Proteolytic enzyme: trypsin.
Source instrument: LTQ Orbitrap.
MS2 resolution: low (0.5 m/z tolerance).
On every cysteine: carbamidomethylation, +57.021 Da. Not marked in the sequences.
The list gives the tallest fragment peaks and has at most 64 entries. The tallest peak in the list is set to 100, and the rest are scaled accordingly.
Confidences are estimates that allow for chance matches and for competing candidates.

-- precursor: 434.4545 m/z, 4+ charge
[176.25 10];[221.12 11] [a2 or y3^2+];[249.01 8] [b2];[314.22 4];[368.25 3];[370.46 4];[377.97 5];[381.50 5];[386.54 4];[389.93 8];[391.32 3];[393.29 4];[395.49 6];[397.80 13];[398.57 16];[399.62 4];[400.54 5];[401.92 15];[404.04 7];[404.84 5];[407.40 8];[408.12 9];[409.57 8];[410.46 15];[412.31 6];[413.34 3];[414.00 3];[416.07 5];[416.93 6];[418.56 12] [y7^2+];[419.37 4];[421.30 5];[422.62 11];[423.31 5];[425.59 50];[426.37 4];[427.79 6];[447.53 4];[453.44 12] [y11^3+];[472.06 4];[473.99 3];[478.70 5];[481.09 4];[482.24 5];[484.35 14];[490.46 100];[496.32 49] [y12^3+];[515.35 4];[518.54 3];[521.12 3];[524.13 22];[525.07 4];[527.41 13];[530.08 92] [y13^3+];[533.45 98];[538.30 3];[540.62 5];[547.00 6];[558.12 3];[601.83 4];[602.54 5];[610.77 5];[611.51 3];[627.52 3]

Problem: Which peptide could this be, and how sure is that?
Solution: FTEHQEQAHSVHER, confident